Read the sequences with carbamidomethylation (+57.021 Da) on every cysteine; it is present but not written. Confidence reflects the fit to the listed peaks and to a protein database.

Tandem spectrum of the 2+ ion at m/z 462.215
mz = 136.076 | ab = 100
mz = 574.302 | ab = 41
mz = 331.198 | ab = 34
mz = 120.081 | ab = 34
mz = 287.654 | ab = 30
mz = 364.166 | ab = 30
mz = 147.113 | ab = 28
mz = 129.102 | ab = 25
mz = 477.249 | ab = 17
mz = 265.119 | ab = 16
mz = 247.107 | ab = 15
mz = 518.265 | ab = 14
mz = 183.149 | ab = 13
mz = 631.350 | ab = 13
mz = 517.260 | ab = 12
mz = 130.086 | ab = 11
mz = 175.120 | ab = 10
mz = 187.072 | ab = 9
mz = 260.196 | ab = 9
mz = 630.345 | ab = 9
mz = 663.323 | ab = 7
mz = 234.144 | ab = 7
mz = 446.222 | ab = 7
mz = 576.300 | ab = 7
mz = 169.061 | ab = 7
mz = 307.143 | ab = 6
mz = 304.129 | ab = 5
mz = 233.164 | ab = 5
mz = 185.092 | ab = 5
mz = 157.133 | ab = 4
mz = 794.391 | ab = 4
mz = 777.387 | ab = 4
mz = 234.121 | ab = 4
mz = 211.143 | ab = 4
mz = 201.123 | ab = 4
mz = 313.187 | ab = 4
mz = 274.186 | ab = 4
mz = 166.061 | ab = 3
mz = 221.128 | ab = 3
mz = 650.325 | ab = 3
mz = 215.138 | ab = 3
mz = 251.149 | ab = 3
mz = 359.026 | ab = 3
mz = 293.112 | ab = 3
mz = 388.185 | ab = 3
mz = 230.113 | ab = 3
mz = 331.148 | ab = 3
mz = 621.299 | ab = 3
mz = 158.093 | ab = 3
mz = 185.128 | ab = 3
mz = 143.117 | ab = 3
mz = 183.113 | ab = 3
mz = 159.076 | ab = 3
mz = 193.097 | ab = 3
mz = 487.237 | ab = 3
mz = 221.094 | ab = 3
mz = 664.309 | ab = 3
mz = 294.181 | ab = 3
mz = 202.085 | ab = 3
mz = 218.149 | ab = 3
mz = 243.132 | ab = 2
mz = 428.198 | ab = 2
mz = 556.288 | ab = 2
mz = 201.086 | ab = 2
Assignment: EGYPIGCK (confidence 0.99)
Molecular formula: C40H62N10O13S
Calculated monoisotopic mass: 922.4219 Da
Cleavages seen: 7 of 7
Residues whose order the peaks leave open: none
Interpreted peaks:
y1: 147.11
y2: 307.14
y3: 364.17
y4: 477.25
y5: 574.30
y5(2+): 287.65
y7: 794.39
b2: 187.07
y1-18: 129.10
y1-17: 130.09
b2-18: 169.06
a2: 159.08
internal PI-28: 183.15
internal GY-28: 193.10
internal PI: 211.14
internal GY: 221.09
internal PIGC: 428.20
Imm-Y: 136.08

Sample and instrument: Sample conditions: organism: Turritopsis sp; material: early stolon; treatment: mechanical injury. Digested with trypsin. Fragmentation by HCD; spectra measured on LTQ Orbitrap.